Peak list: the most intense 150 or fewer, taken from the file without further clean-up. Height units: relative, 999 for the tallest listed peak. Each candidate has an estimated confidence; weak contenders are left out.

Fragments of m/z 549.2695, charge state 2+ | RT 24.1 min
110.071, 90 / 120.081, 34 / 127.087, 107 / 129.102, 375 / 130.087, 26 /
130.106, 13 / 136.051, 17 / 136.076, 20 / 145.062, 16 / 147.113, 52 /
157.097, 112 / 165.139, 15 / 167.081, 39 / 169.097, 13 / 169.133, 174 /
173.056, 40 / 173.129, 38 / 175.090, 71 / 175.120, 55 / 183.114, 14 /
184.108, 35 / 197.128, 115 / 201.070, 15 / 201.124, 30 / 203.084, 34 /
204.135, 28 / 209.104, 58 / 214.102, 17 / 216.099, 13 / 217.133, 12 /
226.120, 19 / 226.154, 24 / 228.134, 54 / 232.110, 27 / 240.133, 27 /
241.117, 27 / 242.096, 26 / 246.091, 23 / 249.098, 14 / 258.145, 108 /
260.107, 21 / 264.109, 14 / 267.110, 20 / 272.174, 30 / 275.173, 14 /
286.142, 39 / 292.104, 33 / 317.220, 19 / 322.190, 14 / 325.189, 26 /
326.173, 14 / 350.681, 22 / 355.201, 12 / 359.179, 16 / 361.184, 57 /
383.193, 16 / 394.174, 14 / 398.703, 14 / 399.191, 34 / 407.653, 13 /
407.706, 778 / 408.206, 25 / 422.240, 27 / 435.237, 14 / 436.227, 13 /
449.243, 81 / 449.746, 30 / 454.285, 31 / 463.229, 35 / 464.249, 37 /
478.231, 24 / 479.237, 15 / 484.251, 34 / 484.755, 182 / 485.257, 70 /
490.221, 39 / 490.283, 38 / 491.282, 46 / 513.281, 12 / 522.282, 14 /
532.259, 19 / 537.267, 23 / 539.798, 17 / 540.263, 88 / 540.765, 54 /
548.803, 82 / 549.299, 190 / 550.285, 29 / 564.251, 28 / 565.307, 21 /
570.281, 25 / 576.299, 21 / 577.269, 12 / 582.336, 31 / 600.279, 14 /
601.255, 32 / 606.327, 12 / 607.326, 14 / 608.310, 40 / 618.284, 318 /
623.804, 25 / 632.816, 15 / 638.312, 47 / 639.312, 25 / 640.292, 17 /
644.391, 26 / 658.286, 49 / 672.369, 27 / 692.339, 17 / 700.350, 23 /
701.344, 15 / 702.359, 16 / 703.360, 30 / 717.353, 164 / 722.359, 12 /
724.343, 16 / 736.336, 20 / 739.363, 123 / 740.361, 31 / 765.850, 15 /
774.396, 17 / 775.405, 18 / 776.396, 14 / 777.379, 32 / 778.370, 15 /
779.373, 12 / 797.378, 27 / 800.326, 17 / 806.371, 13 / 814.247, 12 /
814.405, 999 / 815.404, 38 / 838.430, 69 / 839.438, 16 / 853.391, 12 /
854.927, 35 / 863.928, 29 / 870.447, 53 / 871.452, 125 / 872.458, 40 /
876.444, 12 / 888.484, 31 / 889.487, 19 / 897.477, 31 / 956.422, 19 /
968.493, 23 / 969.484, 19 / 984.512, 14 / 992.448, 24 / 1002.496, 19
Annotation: 120.081 = F immonium, 129.102 = a2, 130.087 = y1-NH3, 130.106 = a2 iso1, 147.113 = y1, 157.097 = b2, 201.124 = y2-NH3, 361.184 = b4, 490.221 = b5, 540.263 = precursor-H2O²⁺, 540.765 = precursor-H2O²⁺ iso1, 600.279 = b6-H2O, 601.255 = b6-NH3, 608.310 = y5, 618.284 = b6
Leading candidate: GVFGEQFDAK (confidence 0.50); alternatively another sequence or form (confidence 0.50)
Neutral mass: 1096.524 Da

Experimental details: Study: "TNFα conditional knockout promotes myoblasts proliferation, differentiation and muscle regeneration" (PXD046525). The sample was prepared from Mus musculus. Sample details: material: primary myoblasts; genotype: floxed control (Tnf flox); time: 2 days differentiation; extract: nuclear protein fraction. Protein cleavage by trypsin. Setup: Orbitrap Exploris 480, HCD.